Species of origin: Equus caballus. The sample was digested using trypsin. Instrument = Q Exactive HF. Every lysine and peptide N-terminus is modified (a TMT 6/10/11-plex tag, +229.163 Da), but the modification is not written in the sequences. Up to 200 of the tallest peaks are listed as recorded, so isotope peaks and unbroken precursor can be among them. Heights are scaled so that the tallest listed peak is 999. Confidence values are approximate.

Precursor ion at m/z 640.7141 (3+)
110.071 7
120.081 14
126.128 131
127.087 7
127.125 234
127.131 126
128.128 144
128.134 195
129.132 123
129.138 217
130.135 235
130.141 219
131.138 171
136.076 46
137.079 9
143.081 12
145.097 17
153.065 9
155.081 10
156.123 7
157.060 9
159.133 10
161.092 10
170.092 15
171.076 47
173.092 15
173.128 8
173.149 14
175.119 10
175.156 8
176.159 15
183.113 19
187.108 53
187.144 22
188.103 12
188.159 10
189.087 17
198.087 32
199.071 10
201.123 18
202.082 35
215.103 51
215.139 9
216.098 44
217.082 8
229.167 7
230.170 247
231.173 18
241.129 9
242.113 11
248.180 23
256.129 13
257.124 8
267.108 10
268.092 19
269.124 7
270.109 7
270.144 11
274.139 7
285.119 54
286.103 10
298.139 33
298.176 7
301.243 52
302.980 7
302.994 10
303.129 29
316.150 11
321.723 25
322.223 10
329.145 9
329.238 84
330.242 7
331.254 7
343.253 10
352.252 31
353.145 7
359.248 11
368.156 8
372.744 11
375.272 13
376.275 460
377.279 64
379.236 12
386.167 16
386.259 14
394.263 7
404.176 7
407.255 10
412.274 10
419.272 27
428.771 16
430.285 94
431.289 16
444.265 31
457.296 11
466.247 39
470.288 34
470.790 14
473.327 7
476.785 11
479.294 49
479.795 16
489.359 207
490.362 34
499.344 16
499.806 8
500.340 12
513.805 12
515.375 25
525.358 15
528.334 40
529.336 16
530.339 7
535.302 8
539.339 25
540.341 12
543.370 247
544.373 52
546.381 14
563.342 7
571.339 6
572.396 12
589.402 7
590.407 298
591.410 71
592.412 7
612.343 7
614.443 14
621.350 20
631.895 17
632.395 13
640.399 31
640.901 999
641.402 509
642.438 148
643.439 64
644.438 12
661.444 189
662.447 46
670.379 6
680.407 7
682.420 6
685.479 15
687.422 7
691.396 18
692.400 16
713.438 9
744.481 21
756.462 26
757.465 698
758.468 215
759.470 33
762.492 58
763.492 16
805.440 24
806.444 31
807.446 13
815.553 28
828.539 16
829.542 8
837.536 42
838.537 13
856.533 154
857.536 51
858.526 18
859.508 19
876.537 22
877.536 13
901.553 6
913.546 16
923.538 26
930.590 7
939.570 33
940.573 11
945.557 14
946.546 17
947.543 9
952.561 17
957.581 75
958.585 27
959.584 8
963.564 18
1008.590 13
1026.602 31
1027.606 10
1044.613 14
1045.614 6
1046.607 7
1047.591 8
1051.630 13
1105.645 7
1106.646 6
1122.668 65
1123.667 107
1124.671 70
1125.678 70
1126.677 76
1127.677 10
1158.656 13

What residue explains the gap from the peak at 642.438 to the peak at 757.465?
Gap 115.027: aspartate (D), residue mass 115.027.

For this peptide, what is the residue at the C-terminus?
Lysine, symbol K.

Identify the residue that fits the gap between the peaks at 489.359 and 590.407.
The spacing comes out at 101.048. That corresponds to threonine (T), residue mass 101.048.

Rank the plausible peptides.
VTLVDVTSNTATIK
Confidence: 0.99

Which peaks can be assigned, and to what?
tag reporter 126.128, tag reporter 127.125, tag reporter 127.131, tag reporter 128.128, tag reporter 128.134, tag reporter 129.132, tag reporter 129.138, tag reporter 130.135, tag reporter 130.141, tag reporter 131.138, internal TA-CO 145.097, internal TA-H2O 155.081, internal TS-CO 161.092, internal TS-H2O 171.076, internal TA 173.092, internal VT-CO 173.128, internal VT-H2O 183.113, internal VD-CO 187.108, internal TL-CO 187.144, internal NT-CO 188.103, internal TS 189.087, internal NT-H2O 198.087, internal VT 201.123, internal SN 202.082, internal VD 215.103, internal TL 215.139, internal NT 216.098, tag ion 230.170, tag ion 13C 231.173, internal TAT-H2O 256.129, internal TAT 274.139, internal TSN-H2O 285.119, internal DVT-H2O 298.139, a1 301.243, internal TSN 303.129, internal DVT 316.150, b1 329.238, b1 13C 330.242, y1-NH3 359.248, y5-H2O²⁺ 372.744, y1 376.275, y1 13C 377.279, internal TSNT 404.176, b2-H2O 412.274, b2 430.285, b2 13C 431.289, y2 489.359, y2 13C 490.362, a3 515.375, b3-H2O 525.358, b3 543.370, b3 13C 544.373, y3-H2O 572.396, y3 590.407, y3 13C 591.410, y3 13C2 592.412, a4 614.443, b4 642.438, b4 13C 643.439, b4 13C2 644.438, y4 661.444, y4 13C 662.447, y5-H2O 744.481, b5 757.465, b5 13C 758.468, b5 13C2 759.470, y5 762.492, y5 13C 763.492, a6 828.539, a6 13C 829.542, b6 856.533, b6 13C 857.536, y6-H2O 858.526, y6-NH3 859.508, y6 876.537, y6 13C 877.536, b7-H2O 939.570, b7-H2O 13C 940.573, y7-H2O 945.557, y7-NH3 946.546, y7-NH3 13C 947.543, b7 957.581, b7 13C 958.585, b7 13C2 959.584, y7 963.564, b8-H2O 1026.602, b8-H2O 13C 1027.606, b8 1044.613, b8 13C 1045.614, y8-H2O 1046.607, y8-NH3 1047.591, b9 1158.656
Further peaks fit a co-eluting peptide: LNAYNISENMYK/3 at m/z 640.00, with b2 457.296, b3 528.334, y2 539.339, y3 670.379, b4 691.396, b5 805.440